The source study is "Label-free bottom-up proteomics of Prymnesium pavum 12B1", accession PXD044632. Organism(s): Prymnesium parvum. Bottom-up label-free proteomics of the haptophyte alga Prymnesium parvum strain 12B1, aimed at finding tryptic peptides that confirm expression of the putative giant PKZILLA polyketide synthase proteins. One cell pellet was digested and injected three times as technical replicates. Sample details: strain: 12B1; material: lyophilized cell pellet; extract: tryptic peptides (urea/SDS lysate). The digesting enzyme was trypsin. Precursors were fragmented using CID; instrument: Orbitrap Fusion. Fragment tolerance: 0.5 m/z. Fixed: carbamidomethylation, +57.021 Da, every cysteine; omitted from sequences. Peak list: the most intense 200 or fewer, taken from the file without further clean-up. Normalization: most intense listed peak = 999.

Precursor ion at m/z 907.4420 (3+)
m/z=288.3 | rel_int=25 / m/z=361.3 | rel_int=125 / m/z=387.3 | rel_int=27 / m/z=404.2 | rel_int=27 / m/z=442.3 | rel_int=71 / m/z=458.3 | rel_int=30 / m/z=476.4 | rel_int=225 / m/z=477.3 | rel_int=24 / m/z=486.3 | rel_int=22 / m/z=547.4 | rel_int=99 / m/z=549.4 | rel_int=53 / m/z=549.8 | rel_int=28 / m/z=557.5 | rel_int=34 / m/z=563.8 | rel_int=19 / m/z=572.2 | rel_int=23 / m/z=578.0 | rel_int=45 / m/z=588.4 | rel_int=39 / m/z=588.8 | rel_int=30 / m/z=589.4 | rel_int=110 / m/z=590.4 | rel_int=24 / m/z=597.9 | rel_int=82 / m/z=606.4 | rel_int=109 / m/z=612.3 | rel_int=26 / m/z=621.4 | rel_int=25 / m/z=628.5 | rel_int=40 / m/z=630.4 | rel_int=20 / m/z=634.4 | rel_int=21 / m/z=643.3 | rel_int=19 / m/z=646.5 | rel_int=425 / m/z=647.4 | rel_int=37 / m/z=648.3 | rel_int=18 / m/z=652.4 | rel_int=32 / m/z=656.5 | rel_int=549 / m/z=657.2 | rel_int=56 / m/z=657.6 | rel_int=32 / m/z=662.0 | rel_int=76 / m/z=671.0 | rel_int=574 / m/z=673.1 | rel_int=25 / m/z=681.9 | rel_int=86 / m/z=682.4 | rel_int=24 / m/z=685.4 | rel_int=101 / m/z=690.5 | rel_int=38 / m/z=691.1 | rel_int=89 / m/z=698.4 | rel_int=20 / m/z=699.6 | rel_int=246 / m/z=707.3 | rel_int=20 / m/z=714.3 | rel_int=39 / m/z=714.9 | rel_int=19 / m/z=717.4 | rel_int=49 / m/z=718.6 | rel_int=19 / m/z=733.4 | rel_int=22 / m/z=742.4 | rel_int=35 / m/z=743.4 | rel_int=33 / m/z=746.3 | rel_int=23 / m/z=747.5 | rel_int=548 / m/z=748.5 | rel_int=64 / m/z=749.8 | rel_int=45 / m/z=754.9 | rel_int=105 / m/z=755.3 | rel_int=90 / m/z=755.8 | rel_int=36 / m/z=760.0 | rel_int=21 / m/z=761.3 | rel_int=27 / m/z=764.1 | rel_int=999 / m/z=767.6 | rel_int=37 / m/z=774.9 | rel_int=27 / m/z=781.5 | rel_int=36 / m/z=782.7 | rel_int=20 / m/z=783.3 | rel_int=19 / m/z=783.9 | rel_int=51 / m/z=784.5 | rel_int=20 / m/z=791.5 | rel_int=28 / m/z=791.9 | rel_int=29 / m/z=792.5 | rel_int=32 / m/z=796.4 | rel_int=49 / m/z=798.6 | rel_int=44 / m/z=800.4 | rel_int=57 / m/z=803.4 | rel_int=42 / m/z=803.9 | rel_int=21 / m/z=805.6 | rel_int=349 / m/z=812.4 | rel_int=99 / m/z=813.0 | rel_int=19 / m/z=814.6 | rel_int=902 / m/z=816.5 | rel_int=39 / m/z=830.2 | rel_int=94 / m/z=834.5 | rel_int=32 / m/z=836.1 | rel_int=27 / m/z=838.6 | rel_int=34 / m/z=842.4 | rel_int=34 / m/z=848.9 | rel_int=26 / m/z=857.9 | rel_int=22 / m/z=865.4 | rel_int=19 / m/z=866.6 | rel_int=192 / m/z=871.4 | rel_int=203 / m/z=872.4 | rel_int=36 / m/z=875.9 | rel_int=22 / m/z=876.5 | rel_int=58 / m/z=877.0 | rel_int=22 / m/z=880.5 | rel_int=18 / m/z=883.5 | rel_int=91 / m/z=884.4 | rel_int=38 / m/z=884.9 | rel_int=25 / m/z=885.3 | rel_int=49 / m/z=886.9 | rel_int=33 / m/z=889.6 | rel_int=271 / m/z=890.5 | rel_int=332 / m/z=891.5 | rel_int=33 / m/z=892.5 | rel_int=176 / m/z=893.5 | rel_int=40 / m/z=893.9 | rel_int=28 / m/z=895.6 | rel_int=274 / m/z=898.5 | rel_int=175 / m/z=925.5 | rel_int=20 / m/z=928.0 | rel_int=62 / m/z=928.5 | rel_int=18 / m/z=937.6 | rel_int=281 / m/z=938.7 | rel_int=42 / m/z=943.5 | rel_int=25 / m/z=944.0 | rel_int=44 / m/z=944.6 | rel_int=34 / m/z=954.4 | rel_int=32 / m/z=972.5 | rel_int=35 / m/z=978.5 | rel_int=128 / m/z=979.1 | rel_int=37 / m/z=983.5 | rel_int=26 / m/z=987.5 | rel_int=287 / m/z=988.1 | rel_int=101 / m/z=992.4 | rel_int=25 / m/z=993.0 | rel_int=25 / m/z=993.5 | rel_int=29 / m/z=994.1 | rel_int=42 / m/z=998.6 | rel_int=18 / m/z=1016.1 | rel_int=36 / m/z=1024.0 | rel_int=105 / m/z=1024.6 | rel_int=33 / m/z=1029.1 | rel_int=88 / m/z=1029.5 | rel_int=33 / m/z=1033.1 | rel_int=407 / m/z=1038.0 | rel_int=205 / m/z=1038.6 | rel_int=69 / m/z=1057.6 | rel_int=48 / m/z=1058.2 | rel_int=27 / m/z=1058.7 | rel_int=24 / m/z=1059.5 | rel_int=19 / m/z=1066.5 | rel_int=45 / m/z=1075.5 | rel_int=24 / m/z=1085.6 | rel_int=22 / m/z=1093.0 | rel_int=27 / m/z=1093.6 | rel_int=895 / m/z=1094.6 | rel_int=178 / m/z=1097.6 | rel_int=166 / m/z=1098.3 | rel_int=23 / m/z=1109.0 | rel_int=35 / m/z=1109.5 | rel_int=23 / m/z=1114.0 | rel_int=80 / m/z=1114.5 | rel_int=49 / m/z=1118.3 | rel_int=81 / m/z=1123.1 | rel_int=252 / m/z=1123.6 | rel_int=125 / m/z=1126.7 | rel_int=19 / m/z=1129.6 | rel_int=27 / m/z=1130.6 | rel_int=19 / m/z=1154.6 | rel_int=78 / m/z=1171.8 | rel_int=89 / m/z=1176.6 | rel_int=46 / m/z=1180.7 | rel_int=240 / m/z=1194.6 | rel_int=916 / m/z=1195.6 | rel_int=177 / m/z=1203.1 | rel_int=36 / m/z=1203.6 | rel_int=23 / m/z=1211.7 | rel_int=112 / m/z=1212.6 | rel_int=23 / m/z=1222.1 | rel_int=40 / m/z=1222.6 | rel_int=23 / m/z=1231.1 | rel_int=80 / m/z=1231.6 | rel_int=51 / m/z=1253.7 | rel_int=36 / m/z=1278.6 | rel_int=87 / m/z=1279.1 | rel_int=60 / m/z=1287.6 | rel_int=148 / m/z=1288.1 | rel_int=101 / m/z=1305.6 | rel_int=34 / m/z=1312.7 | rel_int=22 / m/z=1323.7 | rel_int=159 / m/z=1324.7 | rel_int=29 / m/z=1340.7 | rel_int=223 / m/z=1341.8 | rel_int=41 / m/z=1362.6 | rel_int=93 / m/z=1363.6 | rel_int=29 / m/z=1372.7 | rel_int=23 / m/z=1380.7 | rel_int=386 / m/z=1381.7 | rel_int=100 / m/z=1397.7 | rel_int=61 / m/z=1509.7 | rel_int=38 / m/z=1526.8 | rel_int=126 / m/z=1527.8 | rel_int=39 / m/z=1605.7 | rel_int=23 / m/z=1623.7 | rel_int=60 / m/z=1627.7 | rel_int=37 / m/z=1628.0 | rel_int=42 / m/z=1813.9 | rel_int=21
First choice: ADSSGGSHIERGDWAASPKYSLSITK
Estimated confidence: 85%
Calculated monoisotopic mass: 2719.3202 Da; Bonds covered: 7 of 25; Source protein: Calpain catalytic domain-containing protein (AB1Y20_010974, A0AB34IMP4); Residues: 783-808
Interpreted peaks:
- y3, 361.3
- y11²⁺, 597.9
- b15-H2O²⁺, 754.9
- b15²⁺, 764.1
- b9 or y15²⁺, 812.4
- y16²⁺, 890.5
- b11, 1097.6
- y10, 1123.6
- b12, 1154.6
- b23-H2O²⁺ or y22-H2O²⁺, 1171.8
- b23²⁺ or y22²⁺, 1180.7
- y11, 1194.6
- y11 isotope, 1195.6
- b25-H2O²⁺, 1278.6
- b25²⁺, 1287.6
- b15, 1526.8
- b15 isotope, 1527.8